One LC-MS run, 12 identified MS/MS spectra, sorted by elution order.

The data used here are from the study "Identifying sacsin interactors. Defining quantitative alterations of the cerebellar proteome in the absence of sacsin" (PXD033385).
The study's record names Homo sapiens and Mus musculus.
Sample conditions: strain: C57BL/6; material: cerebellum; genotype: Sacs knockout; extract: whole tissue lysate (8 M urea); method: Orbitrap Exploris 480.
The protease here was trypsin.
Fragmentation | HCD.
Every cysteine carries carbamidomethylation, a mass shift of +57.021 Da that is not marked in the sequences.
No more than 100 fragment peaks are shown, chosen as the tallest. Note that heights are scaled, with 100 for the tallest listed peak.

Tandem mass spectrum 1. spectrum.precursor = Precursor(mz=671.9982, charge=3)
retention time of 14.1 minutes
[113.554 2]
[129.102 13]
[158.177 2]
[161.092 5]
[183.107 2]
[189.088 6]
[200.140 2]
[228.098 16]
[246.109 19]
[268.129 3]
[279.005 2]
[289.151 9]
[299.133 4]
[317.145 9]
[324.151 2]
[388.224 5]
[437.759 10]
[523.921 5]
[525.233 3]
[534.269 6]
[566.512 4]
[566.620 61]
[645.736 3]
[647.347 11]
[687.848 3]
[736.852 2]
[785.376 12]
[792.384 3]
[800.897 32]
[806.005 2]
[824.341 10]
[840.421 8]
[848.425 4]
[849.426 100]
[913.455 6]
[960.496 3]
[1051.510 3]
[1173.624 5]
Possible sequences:
#1 TSGAPPESNPSDVKGEGTRK (confidence 90%)
Interpreted peaks: y6+ (647.35), y7++ (388.22), y8++ (437.76), y11+ (1173.62), y13++ (687.85), y15++ (800.90), y16++ (849.43), y18++ (913.46), b2+ (189.09), b3+ (246.11), b4+ (317.15), y1-H2O+ (129.10), y15-NH3++ (792.38), y16-H2O++ (840.42), b3-H2O+ (228.10), b4-H2O+ (299.13), b9-NH3+ (824.34), a2+ (161.09), a4+ (289.15), internal PPESN (525.23)

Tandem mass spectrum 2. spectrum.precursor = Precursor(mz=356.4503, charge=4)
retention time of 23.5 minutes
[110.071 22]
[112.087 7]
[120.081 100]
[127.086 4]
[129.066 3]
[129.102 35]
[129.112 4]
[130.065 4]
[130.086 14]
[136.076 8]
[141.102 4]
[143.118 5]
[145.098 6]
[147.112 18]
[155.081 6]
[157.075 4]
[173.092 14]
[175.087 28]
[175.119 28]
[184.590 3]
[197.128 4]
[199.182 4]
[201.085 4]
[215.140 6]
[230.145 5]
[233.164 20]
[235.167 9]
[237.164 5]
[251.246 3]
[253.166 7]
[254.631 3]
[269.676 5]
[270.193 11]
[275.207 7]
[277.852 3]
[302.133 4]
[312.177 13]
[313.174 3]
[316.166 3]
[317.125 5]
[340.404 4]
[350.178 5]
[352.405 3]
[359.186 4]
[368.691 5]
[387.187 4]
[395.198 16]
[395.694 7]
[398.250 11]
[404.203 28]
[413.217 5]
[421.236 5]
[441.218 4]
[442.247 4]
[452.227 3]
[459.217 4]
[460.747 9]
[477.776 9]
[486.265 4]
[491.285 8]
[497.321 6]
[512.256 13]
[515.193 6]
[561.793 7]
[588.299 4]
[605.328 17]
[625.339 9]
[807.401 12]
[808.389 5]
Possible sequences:
#1 LRQVTAELAEHR (confidence 99%)
Interpreted peaks: y1+ (175.12), y2+ (312.18), y3+ (441.22), y4+ (512.26), y5+ (625.34), y5++ (313.17), y7++ (413.22), b2+ (270.19), b3+ (398.25), b4+ (497.32), y6-H2O++ (368.69), y7-H2O+ (807.40), y7-NH3+ (808.39), y7-H2O++ (404.20), b2-NH3+ (253.17), b2-NH3++ (127.09), internal TAE (302.13), imm(H) (110.07), imm(R-NH3) (112.09), imm(R) (129.11)

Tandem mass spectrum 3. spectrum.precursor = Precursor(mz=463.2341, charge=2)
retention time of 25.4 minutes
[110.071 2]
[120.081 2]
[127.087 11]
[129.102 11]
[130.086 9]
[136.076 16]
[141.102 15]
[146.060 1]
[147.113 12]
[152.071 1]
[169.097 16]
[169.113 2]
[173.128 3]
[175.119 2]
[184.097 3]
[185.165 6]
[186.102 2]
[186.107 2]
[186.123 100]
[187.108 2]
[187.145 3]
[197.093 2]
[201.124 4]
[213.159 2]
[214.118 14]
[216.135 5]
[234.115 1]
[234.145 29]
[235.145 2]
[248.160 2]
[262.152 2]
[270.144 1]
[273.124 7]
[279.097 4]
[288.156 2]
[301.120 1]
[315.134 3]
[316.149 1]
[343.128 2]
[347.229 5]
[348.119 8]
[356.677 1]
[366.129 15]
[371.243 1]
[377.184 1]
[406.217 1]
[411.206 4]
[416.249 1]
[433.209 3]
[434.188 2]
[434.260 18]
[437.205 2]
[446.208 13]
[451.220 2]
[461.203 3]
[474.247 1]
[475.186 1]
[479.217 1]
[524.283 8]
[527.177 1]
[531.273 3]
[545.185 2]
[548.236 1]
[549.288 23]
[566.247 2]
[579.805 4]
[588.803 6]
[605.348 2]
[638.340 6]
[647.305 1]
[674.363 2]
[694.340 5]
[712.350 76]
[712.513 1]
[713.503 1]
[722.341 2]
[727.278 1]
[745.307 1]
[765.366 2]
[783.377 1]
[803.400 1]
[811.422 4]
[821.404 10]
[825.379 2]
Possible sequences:
#1 NVYDSISK (confidence 99%)
Interpreted peaks: y1+ (147.11), y2+ (234.15), y3+ (347.23), y4+ (434.26), y5+ (549.29), y6+ (712.35), y6++ (356.68), y7+ (811.42), y7++ (406.22), b2+ (214.12), b3+ (377.18), y1-H2O+ (129.10), y1-NH3+ (130.09), y2-H2O+ (216.14), y4-H2O+ (416.25), y5-H2O+ (531.27), y6-H2O+ (694.34), b2-NH3+ (197.09), b4-NH3+ (475.19), a2+ (186.12), internal SI-CO (173.13), internal SI (201.12), internal SIS-H2O (270.14), internal YD (279.10), internal SIS (288.16), internal DSI (316.15), internal YDS-H2O (348.12), internal YDS (366.13), internal YDSI (479.22), imm(Y) (136.08)

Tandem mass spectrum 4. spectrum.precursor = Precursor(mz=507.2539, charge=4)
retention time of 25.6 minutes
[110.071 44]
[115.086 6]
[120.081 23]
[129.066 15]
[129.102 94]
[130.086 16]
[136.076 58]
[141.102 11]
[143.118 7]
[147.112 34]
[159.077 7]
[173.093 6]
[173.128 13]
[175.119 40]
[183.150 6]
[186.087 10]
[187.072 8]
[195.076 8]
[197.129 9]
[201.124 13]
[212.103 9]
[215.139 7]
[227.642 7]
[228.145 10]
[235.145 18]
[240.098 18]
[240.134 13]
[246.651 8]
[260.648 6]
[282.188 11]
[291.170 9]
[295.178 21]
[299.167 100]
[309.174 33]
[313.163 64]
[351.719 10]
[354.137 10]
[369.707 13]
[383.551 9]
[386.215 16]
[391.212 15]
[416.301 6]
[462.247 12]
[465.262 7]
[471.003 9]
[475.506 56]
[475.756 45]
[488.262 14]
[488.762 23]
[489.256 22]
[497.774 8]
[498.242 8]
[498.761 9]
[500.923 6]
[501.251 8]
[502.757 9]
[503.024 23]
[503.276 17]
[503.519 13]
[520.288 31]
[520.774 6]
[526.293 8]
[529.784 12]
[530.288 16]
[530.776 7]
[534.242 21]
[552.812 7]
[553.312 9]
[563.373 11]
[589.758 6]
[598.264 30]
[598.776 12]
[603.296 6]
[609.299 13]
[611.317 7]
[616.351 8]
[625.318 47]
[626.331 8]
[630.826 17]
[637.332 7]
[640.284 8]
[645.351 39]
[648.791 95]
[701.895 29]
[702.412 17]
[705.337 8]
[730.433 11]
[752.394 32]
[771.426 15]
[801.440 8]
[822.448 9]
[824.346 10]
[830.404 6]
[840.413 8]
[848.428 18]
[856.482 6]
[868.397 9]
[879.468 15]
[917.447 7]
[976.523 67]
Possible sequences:
#1 TVRYPITQSRPGCYGDR (confidence 99%)
Interpreted peaks: y1+ (175.12), y7+ (824.35), y9++ (534.24), y10++ (598.26), y11++ (648.79), y12++ (705.34), y15+++ (609.30), b2+ (201.12), b4+ (520.29), b4++ (260.65), b5++ (309.17), b6+ (730.43), b14++ (840.41), y10-NH3++ (589.76), y11-NH3++ (640.28), b16-H2O++ (917.45), a2+ (173.13), precursor-H2O++++ (502.76), imm(Y) (136.08)

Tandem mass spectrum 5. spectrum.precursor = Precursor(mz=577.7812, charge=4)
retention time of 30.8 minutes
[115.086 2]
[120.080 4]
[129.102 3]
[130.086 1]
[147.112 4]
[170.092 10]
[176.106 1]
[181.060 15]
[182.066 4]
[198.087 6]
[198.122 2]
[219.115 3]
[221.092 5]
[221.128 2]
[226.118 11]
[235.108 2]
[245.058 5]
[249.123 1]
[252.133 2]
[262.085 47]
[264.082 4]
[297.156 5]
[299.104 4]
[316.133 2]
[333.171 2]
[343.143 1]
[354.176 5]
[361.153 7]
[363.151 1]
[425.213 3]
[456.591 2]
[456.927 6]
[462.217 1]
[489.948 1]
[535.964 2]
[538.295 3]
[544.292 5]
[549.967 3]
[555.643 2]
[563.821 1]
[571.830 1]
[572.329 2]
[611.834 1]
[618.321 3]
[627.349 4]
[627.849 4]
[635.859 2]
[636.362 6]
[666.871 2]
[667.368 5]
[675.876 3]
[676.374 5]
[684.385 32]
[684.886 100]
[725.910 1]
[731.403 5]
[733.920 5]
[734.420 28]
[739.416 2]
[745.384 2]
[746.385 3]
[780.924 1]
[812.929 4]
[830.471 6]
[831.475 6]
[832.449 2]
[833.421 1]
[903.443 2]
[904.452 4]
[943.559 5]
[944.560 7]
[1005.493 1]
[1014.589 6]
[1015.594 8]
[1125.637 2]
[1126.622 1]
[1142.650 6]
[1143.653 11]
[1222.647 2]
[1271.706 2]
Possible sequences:
#1 CSECGKAFNQKGALQTHMIK (confidence 90%)
Interpreted peaks: y1+ (147.11), y10+ (1126.62), y10++ (563.82), y11++ (627.85), y12++ (684.89), y12+++ (456.93), y15+++ (572.33), y1-H2O+ (129.10), y1-NH3+ (130.09), y12-H2O++ (675.88), y12-NH3++ (676.37), imm(F) (120.08)
Likely also present: NM[+15.9949]VPQQALVIREGEK [z=3] - b2+ (262.09), b3+ (361.15), y4+ (462.22), y5+ (618.32), y6+ (731.40), y7+ (830.47), y8+ (943.56), y9+ (1014.59), y10+ (1142.65)

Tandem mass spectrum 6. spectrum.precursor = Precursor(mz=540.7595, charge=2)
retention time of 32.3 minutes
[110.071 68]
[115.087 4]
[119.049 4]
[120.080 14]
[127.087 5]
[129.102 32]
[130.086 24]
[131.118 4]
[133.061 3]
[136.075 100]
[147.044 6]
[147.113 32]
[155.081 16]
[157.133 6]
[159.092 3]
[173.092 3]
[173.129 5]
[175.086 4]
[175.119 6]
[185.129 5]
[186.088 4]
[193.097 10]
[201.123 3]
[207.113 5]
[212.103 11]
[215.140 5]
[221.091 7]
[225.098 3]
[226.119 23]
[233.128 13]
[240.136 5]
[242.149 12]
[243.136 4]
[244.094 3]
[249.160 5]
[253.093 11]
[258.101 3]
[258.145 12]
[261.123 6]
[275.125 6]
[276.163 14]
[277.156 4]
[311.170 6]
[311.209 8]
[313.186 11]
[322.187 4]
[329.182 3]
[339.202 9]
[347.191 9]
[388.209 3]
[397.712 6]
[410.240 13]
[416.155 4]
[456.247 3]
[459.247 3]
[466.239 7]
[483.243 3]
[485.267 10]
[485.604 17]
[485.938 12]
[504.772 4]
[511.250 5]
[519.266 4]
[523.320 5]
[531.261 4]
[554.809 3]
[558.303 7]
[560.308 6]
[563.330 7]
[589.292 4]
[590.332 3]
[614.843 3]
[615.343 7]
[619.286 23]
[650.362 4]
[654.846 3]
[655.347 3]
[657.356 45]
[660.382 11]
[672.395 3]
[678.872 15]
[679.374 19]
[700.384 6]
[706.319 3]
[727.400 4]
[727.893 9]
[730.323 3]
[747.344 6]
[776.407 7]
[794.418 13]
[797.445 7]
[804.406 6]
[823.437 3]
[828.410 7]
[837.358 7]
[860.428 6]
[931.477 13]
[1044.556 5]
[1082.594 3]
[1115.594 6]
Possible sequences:
#1 GYLQPMDTR (confidence 98%)
Interpreted peaks: y1+ (175.12), y2+ (276.16), y5+ (619.29), y6+ (747.34), y7+ (860.43), b2+ (221.09), y6-NH3+ (730.32), a2+ (193.10), imm(Y) (136.08)

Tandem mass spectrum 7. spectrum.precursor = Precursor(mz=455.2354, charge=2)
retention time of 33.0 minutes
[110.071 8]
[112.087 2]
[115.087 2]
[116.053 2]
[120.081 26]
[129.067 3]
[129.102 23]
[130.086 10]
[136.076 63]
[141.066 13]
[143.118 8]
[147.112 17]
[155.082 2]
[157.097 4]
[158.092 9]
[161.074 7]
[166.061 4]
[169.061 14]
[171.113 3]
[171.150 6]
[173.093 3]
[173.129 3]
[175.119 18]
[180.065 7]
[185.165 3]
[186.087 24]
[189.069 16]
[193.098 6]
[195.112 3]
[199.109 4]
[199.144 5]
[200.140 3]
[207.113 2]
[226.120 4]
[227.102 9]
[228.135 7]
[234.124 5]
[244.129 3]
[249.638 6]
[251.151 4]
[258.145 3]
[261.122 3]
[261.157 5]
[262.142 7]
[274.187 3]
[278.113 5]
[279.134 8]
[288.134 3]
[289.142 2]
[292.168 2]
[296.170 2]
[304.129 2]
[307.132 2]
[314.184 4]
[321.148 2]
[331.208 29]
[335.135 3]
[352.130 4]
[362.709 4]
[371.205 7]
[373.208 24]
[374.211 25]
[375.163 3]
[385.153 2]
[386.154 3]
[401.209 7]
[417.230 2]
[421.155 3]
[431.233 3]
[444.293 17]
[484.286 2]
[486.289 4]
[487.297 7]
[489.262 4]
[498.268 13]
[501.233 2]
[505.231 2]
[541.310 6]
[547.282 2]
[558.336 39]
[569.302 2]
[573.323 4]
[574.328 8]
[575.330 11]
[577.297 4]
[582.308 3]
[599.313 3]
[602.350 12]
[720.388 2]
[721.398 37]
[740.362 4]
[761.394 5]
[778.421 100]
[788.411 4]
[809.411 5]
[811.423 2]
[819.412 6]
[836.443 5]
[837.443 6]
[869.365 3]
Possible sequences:
#1 MGYNIGVR (confidence 99%)
Interpreted peaks: y1+ (175.12), y2+ (274.19), y3+ (331.21), y4+ (444.29), y5+ (558.34), y6+ (721.40), y7+ (778.42), b2+ (189.07), b3+ (352.13), y1-NH3+ (158.09), y3-NH3+ (314.18), y5-NH3+ (541.31), y7-NH3+ (761.39), a2+ (161.07), internal GV-CO (129.10), internal IG-CO (143.12), internal GV (157.10), internal IG (171.11), internal NI-CO (200.14), internal NI (228.14), internal YN (278.11), internal GYN (335.14), imm(R-NH3) (112.09), imm(Y) (136.08)

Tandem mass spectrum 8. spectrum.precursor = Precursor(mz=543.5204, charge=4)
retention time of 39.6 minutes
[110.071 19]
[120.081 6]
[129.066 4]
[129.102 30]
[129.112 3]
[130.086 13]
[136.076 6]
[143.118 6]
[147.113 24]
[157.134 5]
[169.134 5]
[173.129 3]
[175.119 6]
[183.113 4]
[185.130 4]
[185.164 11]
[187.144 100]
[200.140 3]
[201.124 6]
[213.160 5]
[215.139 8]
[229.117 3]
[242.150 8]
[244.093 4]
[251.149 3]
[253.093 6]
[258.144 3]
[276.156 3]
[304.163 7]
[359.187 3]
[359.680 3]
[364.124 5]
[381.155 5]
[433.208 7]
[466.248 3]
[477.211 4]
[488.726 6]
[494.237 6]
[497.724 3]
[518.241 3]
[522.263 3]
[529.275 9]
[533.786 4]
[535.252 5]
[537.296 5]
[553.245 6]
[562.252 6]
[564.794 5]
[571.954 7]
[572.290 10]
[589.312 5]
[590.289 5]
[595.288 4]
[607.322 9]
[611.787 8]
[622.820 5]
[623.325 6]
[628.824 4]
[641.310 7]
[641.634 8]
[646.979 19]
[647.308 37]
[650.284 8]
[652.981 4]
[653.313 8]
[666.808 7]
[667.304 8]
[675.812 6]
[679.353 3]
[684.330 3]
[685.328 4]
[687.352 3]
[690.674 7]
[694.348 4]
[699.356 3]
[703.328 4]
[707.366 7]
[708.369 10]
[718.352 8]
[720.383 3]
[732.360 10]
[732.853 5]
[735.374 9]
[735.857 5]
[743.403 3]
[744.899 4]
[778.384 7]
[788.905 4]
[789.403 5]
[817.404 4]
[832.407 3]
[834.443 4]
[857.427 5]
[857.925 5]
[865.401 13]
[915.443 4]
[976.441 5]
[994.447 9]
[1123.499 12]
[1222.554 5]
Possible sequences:
#1 TIQDHLLQVEESKDQMEK (confidence 99%)
Interpreted peaks: y1+ (147.11), y2+ (276.16), y4+ (535.25), y5+ (650.28), y6+ (778.38), y7+ (865.40), y7++ (433.21), y8+ (994.45), y8++ (497.72), y9+ (1123.50), y9++ (562.25), y10+ (1222.55), y10++ (611.79), y11++ (675.81), y12++ (732.36), y13++ (788.91), y14++ (857.43), y14+++ (571.95), y16+++ (652.98), y17+++ (690.67), b2+ (215.14), b5+ (595.29), b6+ (708.37), b10++ (589.31), y1-H2O+ (129.10), y1-NH3+ (130.09), y2-H2O+ (258.14), y8-H2O+ (976.44), y8-H2O++ (488.73), y9-H2O++ (553.25), y11-H2O++ (666.81), y11-NH3++ (667.30), b8-H2O++ (466.25), a2+ (187.14), internal VE-CO (201.12), internal VE (229.12), internal IQ (242.15), internal QD (244.09), internal HL (251.15), internal DH (253.09), internal QDH (381.16), internal IQDH (494.24), imm(H) (110.07), y14+++ M+1 (572.29), y16+++ M+1 (653.31), y13++ M+1 (789.40), y14++ M+1 (857.93)

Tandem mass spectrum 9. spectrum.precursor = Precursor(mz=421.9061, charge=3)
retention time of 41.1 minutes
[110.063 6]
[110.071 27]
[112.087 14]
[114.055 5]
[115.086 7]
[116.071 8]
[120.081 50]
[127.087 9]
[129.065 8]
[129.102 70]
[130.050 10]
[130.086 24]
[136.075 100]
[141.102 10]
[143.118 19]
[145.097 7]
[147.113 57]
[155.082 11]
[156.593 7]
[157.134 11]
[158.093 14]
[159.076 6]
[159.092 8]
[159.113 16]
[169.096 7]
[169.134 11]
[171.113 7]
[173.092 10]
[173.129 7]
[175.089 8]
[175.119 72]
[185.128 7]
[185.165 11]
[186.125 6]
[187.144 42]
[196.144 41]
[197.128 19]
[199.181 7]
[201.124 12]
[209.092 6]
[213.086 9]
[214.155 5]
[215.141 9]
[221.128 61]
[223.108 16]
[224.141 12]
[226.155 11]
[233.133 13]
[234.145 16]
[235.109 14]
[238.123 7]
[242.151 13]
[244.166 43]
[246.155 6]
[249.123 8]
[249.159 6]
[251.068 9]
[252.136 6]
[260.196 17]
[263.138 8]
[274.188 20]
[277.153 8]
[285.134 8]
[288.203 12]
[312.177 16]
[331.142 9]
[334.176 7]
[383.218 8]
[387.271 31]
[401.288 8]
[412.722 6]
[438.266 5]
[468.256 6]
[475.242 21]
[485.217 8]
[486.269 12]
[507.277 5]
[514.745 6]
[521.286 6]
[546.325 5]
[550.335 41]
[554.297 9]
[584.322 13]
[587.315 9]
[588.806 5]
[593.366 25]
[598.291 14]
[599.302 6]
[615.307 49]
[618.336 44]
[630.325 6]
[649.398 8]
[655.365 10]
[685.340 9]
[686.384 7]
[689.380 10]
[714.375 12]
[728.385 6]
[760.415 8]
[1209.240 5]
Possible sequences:
#1 ERSLEVYLVR (confidence 99%)
Interpreted peaks: y1+ (175.12), y2+ (274.19), y3+ (387.27), y4+ (550.34), y5+ (649.40), b4+ (486.27), b5+ (615.31), b6+ (714.38), y1-NH3+ (158.09), b4-H2O+ (468.26), b5-NH3+ (598.29), a5+ (587.32), a6+ (686.38), imm(R-NH3) (112.09), imm(Y) (136.08)

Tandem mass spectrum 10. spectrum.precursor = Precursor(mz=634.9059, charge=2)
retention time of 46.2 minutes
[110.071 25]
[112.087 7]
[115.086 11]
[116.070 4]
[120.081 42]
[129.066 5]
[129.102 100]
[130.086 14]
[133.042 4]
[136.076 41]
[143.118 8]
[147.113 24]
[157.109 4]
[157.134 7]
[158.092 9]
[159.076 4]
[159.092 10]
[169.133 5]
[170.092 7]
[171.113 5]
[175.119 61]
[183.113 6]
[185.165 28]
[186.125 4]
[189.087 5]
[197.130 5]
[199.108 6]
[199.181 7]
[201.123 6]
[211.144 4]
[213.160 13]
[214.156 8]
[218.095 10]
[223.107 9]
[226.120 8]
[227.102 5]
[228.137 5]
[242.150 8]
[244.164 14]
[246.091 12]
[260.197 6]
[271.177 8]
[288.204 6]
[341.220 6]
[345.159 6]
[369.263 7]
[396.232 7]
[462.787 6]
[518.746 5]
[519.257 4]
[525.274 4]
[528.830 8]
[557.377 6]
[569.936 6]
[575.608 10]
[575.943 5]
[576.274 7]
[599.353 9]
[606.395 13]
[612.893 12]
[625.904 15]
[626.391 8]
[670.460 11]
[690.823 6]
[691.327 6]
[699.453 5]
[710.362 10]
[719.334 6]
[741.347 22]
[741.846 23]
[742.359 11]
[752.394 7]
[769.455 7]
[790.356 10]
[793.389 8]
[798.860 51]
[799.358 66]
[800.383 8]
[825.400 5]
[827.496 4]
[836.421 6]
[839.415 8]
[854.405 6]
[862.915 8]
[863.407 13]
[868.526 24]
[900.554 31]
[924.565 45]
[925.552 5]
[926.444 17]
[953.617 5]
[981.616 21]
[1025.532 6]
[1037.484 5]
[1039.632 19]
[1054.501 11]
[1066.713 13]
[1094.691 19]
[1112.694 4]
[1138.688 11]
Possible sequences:
#1 IVRTEIGVLLR (confidence 99%)
Interpreted peaks: y1+ (175.12), y2+ (288.20), y5+ (557.38), y6+ (670.46), y8+ (900.55), y9++ (528.83), b2+ (213.16), b3+ (369.26), b5+ (599.35), b7+ (769.46), b8+ (868.53), b9+ (981.62), b10+ (1094.69), y1-H2O+ (157.11), y1-NH3+ (158.09), y2-NH3+ (271.18), y9-NH3+ (1039.63), y10-NH3+ (1138.69), a2+ (185.17), a9+ (953.62), precursor-H2O++ (625.90), precursor-NH3++ (626.39), imm(R-NH3) (112.09)

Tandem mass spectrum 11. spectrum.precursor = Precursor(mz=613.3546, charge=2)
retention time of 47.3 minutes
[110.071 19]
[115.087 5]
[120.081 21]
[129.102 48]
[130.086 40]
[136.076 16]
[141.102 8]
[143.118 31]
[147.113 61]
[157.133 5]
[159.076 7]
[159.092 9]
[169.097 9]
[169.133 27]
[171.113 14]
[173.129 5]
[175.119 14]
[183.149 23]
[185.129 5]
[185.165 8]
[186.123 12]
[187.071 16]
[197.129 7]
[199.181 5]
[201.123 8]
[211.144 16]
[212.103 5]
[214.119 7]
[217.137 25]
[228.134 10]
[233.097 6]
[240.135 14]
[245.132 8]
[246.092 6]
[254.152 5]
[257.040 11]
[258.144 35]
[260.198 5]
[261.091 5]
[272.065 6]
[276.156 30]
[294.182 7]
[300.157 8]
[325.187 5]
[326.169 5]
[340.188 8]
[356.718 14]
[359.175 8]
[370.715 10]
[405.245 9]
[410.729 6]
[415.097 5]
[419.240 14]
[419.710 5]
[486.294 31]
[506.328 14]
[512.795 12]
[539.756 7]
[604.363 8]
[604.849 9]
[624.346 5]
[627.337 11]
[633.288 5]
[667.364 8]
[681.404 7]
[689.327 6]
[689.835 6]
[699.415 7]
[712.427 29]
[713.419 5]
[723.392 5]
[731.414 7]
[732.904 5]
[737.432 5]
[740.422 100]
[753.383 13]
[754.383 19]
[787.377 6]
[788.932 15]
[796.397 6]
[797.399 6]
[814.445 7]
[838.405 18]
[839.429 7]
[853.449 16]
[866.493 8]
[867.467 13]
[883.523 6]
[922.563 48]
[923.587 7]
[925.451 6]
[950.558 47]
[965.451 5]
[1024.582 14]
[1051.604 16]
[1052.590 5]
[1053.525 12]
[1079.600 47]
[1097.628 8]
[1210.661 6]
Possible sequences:
#1 WRLNGLPIEK (confidence 99%)
Interpreted peaks: y1+ (147.11), y2+ (276.16), y4+ (486.29), y8+ (883.52), b5+ (627.34), b6+ (740.42), b6++ (370.72), b7++ (419.24), b8+ (950.56), b9+ (1079.60), y1-H2O+ (129.10), y1-NH3+ (130.09), y2-H2O+ (258.14), y8-NH3+ (866.49), b6-NH3+ (723.39), b7-NH3++ (410.73), a6+ (712.43), a8+ (922.56), a9+ (1051.60), precursor-NH3++ (604.85), internal PIE (340.19), imm(W) (159.09)

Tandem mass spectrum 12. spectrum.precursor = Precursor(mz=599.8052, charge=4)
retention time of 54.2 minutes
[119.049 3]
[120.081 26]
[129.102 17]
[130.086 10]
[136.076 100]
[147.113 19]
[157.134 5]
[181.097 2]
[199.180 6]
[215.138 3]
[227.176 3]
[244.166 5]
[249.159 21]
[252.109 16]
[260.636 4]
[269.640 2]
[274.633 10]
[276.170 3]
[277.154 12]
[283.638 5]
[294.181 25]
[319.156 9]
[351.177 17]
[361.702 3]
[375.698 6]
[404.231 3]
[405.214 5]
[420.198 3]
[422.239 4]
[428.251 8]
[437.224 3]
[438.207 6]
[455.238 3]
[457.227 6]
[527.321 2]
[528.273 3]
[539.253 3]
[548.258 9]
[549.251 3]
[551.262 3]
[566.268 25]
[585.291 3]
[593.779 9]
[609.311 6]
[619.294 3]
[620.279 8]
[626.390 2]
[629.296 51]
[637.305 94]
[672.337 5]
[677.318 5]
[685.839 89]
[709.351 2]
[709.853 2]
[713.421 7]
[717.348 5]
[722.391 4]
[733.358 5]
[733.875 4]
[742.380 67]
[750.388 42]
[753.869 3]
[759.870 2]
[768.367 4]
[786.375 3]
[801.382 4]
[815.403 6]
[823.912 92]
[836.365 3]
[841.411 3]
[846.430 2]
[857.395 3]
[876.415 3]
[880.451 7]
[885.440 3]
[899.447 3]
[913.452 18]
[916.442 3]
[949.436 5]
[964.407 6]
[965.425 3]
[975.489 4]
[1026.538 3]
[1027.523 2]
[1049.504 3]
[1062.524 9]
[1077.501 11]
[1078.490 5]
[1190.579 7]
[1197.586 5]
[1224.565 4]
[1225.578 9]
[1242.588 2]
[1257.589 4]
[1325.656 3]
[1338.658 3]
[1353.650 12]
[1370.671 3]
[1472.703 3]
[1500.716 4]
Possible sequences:
#1 NHVSQAIYLLANRDESYQFK (confidence 99%)
Interpreted peaks: y1+ (147.11), y2+ (294.18), y3+ (422.24), y5+ (672.34), y6+ (801.38), y9++ (593.78), y10+ (1257.59), y10++ (629.30), y11+ (1370.67), y11++ (685.84), y12++ (742.38), y13++ (823.91), y14++ (880.45), b2+ (252.11), b3+ (351.18), b4+ (438.21), b5+ (566.27), b5++ (283.64), b6+ (637.31), b6++ (319.16), b7+ (750.39), b7++ (375.70), b8+ (913.45), b8++ (457.23), b9+ (1026.54), y1-H2O+ (129.10), y1-NH3+ (130.09), y2-H2O+ (276.17), y2-NH3+ (277.15), y3-H2O+ (404.23), y3-NH3+ (405.21), y11-NH3+ (1353.65), y11-NH3++ (677.32), y13-NH3++ (815.40), b4-H2O+ (420.20), b5-H2O+ (548.26), b5-H2O++ (274.63), b6-H2O+ (619.29), b6-NH3+ (620.28), b7-NH3+ (733.36), a6+ (609.31), a7+ (722.39), internal LL-CO (199.18), internal LL (227.18), imm(F) (120.08), imm(Y) (136.08)